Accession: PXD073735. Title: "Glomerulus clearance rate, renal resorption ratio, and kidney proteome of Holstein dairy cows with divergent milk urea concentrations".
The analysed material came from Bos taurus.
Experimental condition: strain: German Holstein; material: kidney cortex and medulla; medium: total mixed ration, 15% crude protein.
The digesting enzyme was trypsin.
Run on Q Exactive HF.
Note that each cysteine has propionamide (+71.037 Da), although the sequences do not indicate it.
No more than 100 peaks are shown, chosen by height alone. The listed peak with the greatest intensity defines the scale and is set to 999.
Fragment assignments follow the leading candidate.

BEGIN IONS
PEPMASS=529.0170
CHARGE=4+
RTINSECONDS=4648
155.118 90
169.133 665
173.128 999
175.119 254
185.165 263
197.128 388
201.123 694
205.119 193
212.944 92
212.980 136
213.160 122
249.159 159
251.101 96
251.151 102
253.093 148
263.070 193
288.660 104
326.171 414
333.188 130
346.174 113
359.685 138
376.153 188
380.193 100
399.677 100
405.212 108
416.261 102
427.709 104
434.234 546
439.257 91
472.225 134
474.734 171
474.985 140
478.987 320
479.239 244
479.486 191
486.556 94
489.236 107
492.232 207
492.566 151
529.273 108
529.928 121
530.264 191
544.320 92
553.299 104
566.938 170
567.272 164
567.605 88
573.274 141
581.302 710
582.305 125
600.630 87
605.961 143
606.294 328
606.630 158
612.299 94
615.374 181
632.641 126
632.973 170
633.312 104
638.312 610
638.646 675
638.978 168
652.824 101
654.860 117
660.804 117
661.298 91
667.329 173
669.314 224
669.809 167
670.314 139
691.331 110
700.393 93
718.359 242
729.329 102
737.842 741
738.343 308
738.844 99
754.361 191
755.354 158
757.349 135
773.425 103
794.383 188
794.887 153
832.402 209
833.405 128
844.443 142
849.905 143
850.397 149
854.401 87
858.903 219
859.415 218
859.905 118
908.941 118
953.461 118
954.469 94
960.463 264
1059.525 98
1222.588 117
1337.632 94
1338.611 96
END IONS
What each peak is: 175.119 = y1 +R; 333.188 = y3 +SA; 434.234 = y4 +T; 581.302 = y5 +F; 718.359 = y6 +H; 359.685 = y6++; 832.402 = y7 +N; 960.463 = y8 +Q; 1059.525 = y9 +V; 1222.588 = y10 +Y; 1337.632 = y11 +D; 669.314 = y11++; 737.842 = y12++ +H; 492.232 = y12+++; 794.383 = y13++ +L; 858.903 = y14++ +E; 605.961 = y15+++ +V; 638.312 = y16+++ +P; 478.987 = y16++++; 201.123 = b2 +VT; 472.225 = y8-NH3++; 660.804 = y11-NH3++; 729.329 = y12-NH3++; 849.905 = y14-H2O++; 173.128 = a2; 169.133 = int. PV-CO; 197.128 = int. PV; 251.151 = int. LH; 253.093 = int. HD; 326.171 = int. PVE; 380.193 = int. ELH; 439.257 = int. PVEL; 479.239 = y16++++ iso1; 479.486 = y16++++ iso2; 492.566 = y12+++ iso1; 582.305 = y5 iso1; 638.646 = y16+++ iso1; 638.978 = y16+++ iso2; 738.343 = y12++ iso1; 738.844 = y12++ iso2; 794.887 = y13++ iso1; 833.405 = y7 iso1
Putative peptide: VTPVELHDYVQNHFTSAR (prob. 0.99)
PTMs: none; Chemical formula: C94H141N27O29; Calculated monoisotopic mass: 2112.0389 Da; Mass error: +0.0 ppm; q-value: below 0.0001; Observed mass: 2112.039 Da